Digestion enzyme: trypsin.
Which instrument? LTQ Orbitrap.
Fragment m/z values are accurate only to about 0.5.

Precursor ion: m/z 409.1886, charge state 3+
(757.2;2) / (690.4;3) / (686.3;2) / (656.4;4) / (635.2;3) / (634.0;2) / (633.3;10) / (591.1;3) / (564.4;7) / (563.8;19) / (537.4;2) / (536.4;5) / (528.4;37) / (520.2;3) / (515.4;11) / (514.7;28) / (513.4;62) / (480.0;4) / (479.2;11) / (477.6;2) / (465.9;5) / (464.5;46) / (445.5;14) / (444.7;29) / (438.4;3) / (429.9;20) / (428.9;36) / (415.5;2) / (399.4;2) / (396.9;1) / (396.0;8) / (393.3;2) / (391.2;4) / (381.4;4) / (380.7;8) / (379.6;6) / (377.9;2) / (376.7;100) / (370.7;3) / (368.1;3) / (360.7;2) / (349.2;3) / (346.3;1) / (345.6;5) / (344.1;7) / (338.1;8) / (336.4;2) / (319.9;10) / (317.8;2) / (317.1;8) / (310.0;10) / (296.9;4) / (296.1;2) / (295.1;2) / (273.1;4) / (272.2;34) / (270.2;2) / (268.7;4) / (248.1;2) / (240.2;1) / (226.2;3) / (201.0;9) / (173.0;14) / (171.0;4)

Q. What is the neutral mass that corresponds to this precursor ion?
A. 1224.544 Da. Working: subtract the proton mass 1.00728 from the m/z, then multiply by 3.

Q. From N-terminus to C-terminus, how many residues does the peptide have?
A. Residues: 10.

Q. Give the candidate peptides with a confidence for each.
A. VAS(ph)PRVPS(ph)PR (confidence 0.99)

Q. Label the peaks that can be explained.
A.
ion	m/z
prec-H3PO4^3	376.7
y8^2	528.4
b8-H3PO4^2	428.9
y2	272.2
y7^2	444.7
y9-H3PO4^2	514.7
y9^2	563.8
y8-H3PO4^2	479.2
y8-H3PO4^3 or b3-H2O	319.9
a3 or y5-NH3^2	310.0
y7-H3PO4^2 or y6^2	396.0
b3	338.1
y5	635.2
b6	690.4
b5	591.1

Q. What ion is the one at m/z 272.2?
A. The annotation at m/z 272.2 is y2, which stands for the last 2 residues (PR), charge 1+.

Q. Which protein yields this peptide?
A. Protein IQ-DOMAIN 14 (IQD14, Q8LPG9), residues 110 to 119 (shared; other genes: 2).

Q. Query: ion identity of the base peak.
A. The m/z 376.7 peak is prec-H3PO4^3, meaning the whole peptide after loss of phosphoric acid.